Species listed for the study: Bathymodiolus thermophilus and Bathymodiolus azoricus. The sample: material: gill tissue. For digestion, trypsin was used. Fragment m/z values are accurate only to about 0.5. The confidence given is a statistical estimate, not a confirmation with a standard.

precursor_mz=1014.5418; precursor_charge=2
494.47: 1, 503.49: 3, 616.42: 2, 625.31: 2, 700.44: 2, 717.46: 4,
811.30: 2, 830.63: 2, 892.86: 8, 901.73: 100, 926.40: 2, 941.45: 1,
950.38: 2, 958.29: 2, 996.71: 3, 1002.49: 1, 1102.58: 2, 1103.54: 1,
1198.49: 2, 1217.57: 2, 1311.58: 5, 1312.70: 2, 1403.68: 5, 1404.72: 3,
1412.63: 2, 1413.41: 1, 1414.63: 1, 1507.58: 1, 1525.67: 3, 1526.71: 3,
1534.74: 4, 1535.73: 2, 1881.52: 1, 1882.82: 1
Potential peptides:
1. ILPGIMGEDSGQLTLDQLK [99%]
Mods: none
Monoisotopic mass: 2027.0609 Da
Mass error: +4.0 ppm
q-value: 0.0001
Observed mass: 2027.069 Da
Peak assignments:
- 503.49: y4
- 616.42: y5
- 625.31: b6
- 717.46: y6
- 811.30: b8
- 892.86: y17-H2O++ or y17-NH3++
- 901.73: y17++
- 926.40: b9
- 1102.58: y10
- 1103.54: y10 isotope
- 1198.49: b12
- 1217.57: y11
- 1311.58: b13
- 1312.70: b13 isotope
- 1403.68: y13
- 1404.72: y13 isotope
- 1412.63: b14
- 1525.67: b15
- 1526.71: b15 isotope
- 1534.74: y14
- 1535.73: y14 isotope